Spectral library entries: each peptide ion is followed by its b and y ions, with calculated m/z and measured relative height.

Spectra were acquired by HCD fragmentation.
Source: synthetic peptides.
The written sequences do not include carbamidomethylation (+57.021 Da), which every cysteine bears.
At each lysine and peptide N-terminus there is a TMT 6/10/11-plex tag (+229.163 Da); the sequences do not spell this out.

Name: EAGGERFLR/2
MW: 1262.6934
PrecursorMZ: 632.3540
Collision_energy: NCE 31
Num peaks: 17
175.119 100 y1
288.203 11 y2
359.213 65 b1
415.222 15 b6^2+
430.250 15 b2
435.271 23 y3
453.251 69 y8^2+
487.271 6 b3
544.293 8 b4
545.298 32 b8^2+
591.373 54 y4
673.335 56 b5
829.437 15 b6
834.458 20 y7
905.495 53 y8
976.505 10 b7
1089.589 74 b8

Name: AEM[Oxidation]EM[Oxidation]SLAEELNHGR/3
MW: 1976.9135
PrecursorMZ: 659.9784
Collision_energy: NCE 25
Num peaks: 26
175.119 8 y1
185.103 3 y3^2+
232.140 16 y2
242.125 2 y4^2+
298.667 7 y5^2+
363.188 10 y6^2+
369.199 16 y3
430.250 5 b2
463.228 25 y8^2+
483.242 27 y4
519.770 14 y9^2+
577.285 11 b3
596.326 29 y5
636.804 5 y11^2+
706.328 34 b4
725.369 36 y6
853.363 13 b5
854.411 64 y7
873.897 3 b13^2+
925.449 100 y8
940.395 40 b6
1038.533 14 y9
1053.479 13 b7
1124.516 8 b8
1253.559 3 b9
1382.602 3 b10

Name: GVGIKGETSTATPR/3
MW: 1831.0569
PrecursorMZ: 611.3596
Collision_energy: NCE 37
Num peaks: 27
175.119 45 y1
272.172 46 y2
287.192 32 b1
373.219 8 y3
386.260 33 b2
444.257 9 y4
457.315 44 b5^2+
485.826 18 b6^2+
545.304 10 y5
550.347 70 b7^2+
556.366 25 b4
600.871 35 b8^2+
632.336 18 y6
638.857 29 y10^2+
644.387 45 b9^2+
694.911 80 b10^2+
695.399 53 y11^2+
723.909 57 y12^2+
730.430 100 b11^2+
733.384 41 y7
773.444 20 y13^2+
780.953 81 b12^2+
829.480 53 b13^2+
862.427 7 y8
919.448 36 y9
1099.688 1 b7
1276.706 4 y10

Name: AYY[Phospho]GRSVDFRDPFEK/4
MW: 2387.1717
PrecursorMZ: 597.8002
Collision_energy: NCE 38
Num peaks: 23
301.207 4 b1
375.223 4 y4^2+
376.276 33 y1
460.715 11 b5^2+
464.271 11 b2
504.231 2 b6^2+
505.318 21 y2
508.911 6 b10^3+
547.254 47 b11^3+
553.765 3 b7^2+
584.322 100 y7^2+
611.279 83 b8^2+
628.628 2 b13^3+
641.835 11 y8^2+
652.387 9 y3
671.642 4 b14^3+
684.813 4 b9^2+
691.369 6 y9^2+
707.300 4 b3
734.885 13 y10^2+
749.440 38 y4
764.322 4 b4
820.377 3 b11^2+

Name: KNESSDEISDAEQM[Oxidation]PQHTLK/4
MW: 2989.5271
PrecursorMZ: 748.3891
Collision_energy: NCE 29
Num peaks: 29
294.218 4 b1^2+
351.239 2 b2^2+
364.237 23 y4^2+
376.276 48 y1
415.760 8 b3^2+
459.276 15 b4^2+
476.793 56 y6^2+
489.360 40 y2
502.792 4 b5^2+
550.310 12 y7^2+
560.306 56 b6^2+
590.407 71 y3
614.339 6 y8^2+
624.827 67 b7^2+
681.369 52 b8^2+
714.379 10 y10^2+
724.885 25 b9^2+
782.399 100 b10^2+
815.409 8 y12^2+
817.917 54 b11^2+
834.732 4 b18^3+
855.525 6 y5
882.439 83 b12^2+
917.546 6 b4
936.472 4 y14^2+
946.468 73 b13^2+
952.578 58 y6
1019.986 23 b14^2+
1248.647 8 b7

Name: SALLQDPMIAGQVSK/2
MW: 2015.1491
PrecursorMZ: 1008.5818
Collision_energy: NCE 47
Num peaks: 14
317.202 63 b1
376.276 18 y1
388.239 100 b2
463.308 21 y2
501.323 66 b3
562.376 8 y3
614.407 19 b4
690.435 2 y4
742.466 6 b5
747.456 4 y5
818.493 3 y6
857.493 16 b6
931.577 1 y7
1085.586 2 b8

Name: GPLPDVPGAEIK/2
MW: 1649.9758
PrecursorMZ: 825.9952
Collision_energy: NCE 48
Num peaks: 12
287.192 100 b1
376.276 40 y1
384.244 26 b2
489.360 15 y2
497.328 29 b3
618.402 4 y3
689.440 3 y4
709.408 46 b5
746.461 4 y5
808.477 3 b6
843.514 12 y6
942.582 2 y7

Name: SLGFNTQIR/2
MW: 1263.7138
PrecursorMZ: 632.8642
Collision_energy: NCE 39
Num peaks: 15
175.119 100 y1
288.203 15 y2
317.202 66 b1
430.286 30 b2
487.308 47 b3
517.309 11 y4
631.352 11 y5
634.376 55 b4
748.419 57 b5
778.421 7 y6
835.442 41 y7
849.467 28 b6
948.526 31 y8
977.525 36 b7
1090.609 20 b8

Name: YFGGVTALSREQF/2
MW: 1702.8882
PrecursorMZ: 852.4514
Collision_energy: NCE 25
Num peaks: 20
294.145 7 y2
393.234 93 b1
540.302 43 b2
579.289 6 y4
597.323 15 b3
641.361 37 b10^2+
654.345 7 b4
666.321 15 y5
705.883 55 b11^2+
753.413 31 b5
769.912 100 b12^2+
779.405 77 y6
850.442 18 y7
854.461 23 b6
925.498 25 b7
951.489 22 y8
1038.582 29 b8
1107.579 13 y10
1164.601 37 y11
1311.669 64 y12

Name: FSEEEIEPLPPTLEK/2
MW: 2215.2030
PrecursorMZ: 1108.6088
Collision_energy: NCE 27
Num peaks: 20
376.276 23 y1
377.239 9 b1
464.271 4 b2
505.318 10 y2
593.313 11 b3
618.402 6 y3
722.356 14 b4
816.503 9 y5
851.398 24 b5
913.556 100 y6
964.482 32 b6
1026.640 2 y7
1093.525 77 b7
1123.692 58 y8
1190.578 5 b8
1252.735 16 y9
1303.662 38 b9
1365.819 6 y10
1494.862 2 y11
1840.942 2 b14

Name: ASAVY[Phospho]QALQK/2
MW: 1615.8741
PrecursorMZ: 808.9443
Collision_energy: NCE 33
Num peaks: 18
301.207 79 b1
376.276 100 y1
388.239 59 b2
459.276 64 b3
504.334 74 y2
558.345 60 b4
617.418 39 y3
688.456 38 y4
801.375 30 b5
816.514 26 y5
929.433 27 b6
1000.470 34 b7
1059.544 33 y6
1113.554 33 b8
1158.612 26 y7
1229.649 20 y8
1241.613 29 b9
1316.681 33 y9

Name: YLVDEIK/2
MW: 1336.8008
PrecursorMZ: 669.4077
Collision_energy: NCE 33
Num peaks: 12
376.276 80 y1
393.234 100 b1
489.360 48 y2
506.318 75 b2
605.386 48 b3
618.402 99 y3
720.413 87 b4
733.429 55 y4
832.498 42 y5
849.456 38 b5
945.582 36 y6
962.540 17 b6

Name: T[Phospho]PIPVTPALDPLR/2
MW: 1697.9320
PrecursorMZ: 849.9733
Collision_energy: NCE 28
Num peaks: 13
175.119 6 y1
385.256 84 y3
411.184 100 b1
500.283 2 y4
539.816 2 y10^2+
621.321 19 b3
781.457 5 y7
817.442 5 b5
882.504 3 y8
918.490 1 b6
1078.625 22 y10
1288.762 62 y12
1314.691 12 b10

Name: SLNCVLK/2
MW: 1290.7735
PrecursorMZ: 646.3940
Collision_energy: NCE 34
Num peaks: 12
317.202 42 b1
376.276 100 y1
430.286 21 b2
489.360 31 y2
544.329 14 b3
588.428 6 y3
704.360 15 b4
748.459 12 y4
803.428 19 b5
862.502 16 y5
916.512 18 b6
975.586 8 y6